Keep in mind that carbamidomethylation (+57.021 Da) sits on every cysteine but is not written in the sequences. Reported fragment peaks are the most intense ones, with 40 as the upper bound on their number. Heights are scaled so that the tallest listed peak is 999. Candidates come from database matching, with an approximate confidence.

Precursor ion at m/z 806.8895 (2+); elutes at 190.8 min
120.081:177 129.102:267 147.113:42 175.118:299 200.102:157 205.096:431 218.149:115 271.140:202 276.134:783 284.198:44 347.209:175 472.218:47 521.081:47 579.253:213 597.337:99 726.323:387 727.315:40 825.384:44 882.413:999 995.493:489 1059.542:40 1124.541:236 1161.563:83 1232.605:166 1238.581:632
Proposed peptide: FGAVNELGVFGMTDR
Est. probability: 99%
Mods: none | Chemical formula: C71H109N19O22S | Monoisotopic mass: 1611.7715 Da | Error: -4.4 ppm | Explained intensity: 76% | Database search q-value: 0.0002 | Order not fixed by the main ion series: F1-G2, G11-D14
Peaks accounted for: 882.413 -> y8, 276.134 -> b3, 1238.581 -> y11, 995.493 -> y9, 205.096 -> b2, 726.323 -> y6, 175.118 -> y1, 1124.541 -> y10, 579.253 -> y5, 120.081 -> imm. F, 472.218 -> b5-NH3, 825.384 -> y7

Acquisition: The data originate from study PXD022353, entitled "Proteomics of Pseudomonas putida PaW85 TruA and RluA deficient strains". Sample: Pseudomonas putida KT2440. Experimental condition: strain: PaW85 (KT2440 isogenic); material: whole cells; genotype: wild type; medium: M9 glucose + casamino acids; time: mid-log phase. The peptides come from proteins digested with trypsin. Instrument | LTQ Orbitrap XL.